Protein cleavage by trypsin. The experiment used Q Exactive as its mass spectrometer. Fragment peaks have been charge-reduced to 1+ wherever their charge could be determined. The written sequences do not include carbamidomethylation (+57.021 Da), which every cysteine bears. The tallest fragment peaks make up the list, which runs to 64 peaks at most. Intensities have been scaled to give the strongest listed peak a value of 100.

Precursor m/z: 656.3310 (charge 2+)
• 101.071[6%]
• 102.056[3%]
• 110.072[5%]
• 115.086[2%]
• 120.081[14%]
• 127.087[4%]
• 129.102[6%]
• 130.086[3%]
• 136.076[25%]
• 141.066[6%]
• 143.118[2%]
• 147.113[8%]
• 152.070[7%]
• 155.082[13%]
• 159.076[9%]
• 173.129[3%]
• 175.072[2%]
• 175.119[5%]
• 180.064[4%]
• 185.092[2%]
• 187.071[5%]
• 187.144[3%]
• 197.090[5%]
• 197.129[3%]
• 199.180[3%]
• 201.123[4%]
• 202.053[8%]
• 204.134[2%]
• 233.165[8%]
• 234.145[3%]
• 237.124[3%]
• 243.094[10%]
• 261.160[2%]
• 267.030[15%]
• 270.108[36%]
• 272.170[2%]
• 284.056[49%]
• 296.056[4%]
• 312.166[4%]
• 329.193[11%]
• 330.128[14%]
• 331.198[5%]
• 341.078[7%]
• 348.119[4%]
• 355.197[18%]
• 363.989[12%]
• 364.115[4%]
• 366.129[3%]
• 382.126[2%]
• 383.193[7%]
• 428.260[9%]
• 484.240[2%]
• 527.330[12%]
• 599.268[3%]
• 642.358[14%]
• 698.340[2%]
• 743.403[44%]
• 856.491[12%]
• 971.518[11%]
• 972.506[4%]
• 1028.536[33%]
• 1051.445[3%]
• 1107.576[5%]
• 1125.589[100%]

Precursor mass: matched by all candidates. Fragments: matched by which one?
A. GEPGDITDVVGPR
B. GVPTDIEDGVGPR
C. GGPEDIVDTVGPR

The peptide is GEPGDITDVVGPR (A).

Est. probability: 0.99
Fragment annotation:
imm(E): 102.056
internal PG-CO: 127.087
internal PG: 155.082
a2: 159.076
y1: 175.119
b2: 187.071
internal PGD: 270.108
y2: 272.170
y3-NH3: 312.166
y3: 329.193
internal PGDI: 383.193
y4: 428.260
internal PGDIT: 484.240
y5: 527.330
internal PGDITD: 599.268
y6: 642.358
y7: 743.403
y8: 856.491
y9: 971.518
y10: 1028.536
y11-H2O: 1107.576
y11: 1125.589